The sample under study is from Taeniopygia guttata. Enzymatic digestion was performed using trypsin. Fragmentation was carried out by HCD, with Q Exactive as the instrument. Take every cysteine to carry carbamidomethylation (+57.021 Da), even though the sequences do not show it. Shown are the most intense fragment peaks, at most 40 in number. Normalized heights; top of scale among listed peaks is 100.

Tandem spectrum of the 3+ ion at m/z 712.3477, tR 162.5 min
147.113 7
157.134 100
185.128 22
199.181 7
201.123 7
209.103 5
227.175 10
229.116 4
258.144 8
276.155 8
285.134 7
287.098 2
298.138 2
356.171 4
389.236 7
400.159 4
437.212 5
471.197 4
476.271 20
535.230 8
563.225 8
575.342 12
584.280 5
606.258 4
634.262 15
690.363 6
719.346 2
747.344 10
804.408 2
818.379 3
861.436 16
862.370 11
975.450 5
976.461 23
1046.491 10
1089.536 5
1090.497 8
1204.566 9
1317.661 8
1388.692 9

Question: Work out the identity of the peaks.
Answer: 147.113 [y(1)]; 276.155 [y(2)]; 389.236 [y(3)]; 476.271 [y(4)]; 575.342 [y(5)]; 690.363 [y(6)]; 804.408 [y(7)]; 861.436 [y(8)]; 976.461 [y(9)]; 1089.536 [y(10)]; 1204.566 [y(11)]; 1317.661 [y(12)]; 1388.692 [y(13)]; 185.128 [b(2)]; 747.344 [b(6)]; 818.379 [b(7)]; 1046.491 [b(9)]; 258.144 [y(2)-18]; 157.134 [a(2)]; 719.346 [a(6)]; 201.123 [internal-SL]; 209.103 [internal-HA]; 229.116 [internal-LD]; 285.134 [internal-FH]; 287.098 [internal-DGN]; 356.171 [internal-FHA]; 400.159 [internal-DFH]; 437.212 [internal-HALD]; 471.197 [internal-DFHA]; 563.225 [internal-YDFH]

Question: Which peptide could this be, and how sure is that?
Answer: AIYDFHALDIDGNDVSLEK
Estimated probability: 0.99

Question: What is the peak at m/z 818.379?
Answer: The ion b(7) accounts for m/z 818.379: the first 7 residues (AIYDFHA), charge 1+.

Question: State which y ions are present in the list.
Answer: y1, y2, y3, y4, y5, y6, y7, y8, y9, y10, y11, y12 and y13.

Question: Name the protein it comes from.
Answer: Putative glutathione peroxidase 4 (B5G1Z3), residues 52 to 70; number of other genes with the same peptide: 3.

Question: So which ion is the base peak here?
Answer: The signal at m/z 157.134 is annotated a(2): the first 2 residues (AI), charge 1+, minus CO.